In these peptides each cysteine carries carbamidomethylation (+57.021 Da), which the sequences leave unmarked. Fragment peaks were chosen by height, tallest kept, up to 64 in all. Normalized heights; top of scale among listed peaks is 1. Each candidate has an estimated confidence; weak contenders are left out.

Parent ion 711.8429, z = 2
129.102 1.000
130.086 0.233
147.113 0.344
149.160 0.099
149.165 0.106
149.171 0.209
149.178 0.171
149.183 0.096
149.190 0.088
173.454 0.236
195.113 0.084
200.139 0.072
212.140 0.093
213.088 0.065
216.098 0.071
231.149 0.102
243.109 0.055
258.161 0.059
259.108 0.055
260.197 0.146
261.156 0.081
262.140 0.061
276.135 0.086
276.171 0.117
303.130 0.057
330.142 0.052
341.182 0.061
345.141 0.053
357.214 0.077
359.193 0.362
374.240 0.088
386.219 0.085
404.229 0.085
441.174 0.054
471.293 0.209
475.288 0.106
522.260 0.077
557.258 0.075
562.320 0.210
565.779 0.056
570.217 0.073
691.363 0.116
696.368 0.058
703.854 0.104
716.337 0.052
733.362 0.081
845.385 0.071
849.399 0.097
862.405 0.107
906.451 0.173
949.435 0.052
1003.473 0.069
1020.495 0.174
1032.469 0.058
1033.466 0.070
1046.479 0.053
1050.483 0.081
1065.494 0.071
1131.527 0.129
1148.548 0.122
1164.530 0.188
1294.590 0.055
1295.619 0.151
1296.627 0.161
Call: KTETNPETYPDK, probability 99%
Mods: none | Molecular formula: C61H95N15O24 | Theoretical neutral mass: 1421.6674 Da | Precursor error: +2.7 ppm | Share of listed intensity explained: 32% | Cleavages seen: 6 of 11 | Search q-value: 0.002 | Protein: Recombinase RecA (HMPREF0397_1072, D5RCY7) | Stretches of unproven order: T2-E3, T4-N5, P6-T8, Y9-P10
Peak labels: 147.113 is y1 +K, 262.140 is y2 +D, 522.260 is y4 +YP, 849.399 is y7 +PET, 1294.590 is y11, 359.193 is b3 +KTE, 129.102 is y1-H2O, 130.086 is y1-NH3, 212.140 is b2-H2O, 341.182 is b3-H2O, 557.258 is b5-NH3, 1046.479 is b9-H2O

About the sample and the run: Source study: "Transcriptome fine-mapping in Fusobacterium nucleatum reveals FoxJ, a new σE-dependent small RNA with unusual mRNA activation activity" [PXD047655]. The sample is from Fusobacterium nucleatum subsp. nucleatum ATCC 23726. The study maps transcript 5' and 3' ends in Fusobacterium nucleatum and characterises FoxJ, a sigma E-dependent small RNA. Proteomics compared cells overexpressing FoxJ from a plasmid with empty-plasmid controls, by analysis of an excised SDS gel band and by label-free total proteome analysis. The sample: strain: ATCC 23726; material: cells; genome: NZ_CP028109.1. Digestion protease: trypsin. Spectra were recorded on Orbitrap Fusion using HCD fragmentation.